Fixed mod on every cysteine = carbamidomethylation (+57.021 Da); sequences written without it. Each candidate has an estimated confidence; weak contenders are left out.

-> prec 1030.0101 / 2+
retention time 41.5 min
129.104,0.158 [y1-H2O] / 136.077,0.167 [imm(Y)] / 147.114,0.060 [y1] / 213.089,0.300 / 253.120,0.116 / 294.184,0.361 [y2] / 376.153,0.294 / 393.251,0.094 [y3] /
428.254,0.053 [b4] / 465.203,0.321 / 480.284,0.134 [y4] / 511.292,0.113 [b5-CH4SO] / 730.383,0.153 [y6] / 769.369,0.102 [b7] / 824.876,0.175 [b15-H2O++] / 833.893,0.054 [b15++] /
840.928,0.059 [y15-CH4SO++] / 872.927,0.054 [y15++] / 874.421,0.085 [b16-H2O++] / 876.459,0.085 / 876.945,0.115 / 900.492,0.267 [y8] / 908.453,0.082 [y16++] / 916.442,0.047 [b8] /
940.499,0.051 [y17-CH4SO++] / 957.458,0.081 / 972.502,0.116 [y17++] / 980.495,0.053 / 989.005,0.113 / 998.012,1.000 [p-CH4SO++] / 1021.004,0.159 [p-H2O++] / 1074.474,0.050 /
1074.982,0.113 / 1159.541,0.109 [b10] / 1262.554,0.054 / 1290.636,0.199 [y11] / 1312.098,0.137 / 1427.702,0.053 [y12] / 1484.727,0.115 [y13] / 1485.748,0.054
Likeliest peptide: DKALM[Oxidation]GHFQDGLSYSVFK, high
Modified residues: oxidation on M5; Elemental formula: C93H139N23O28S; Bonds covered: 14 of 17; Species: Homo sapiens; Order not fixed by the main ion series: Q9-D10, G11-L12, S13-Y14

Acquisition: Sampled organism(s): Homo sapiens. Digestion was done with trypsin. Precursor fragmentation: HCD.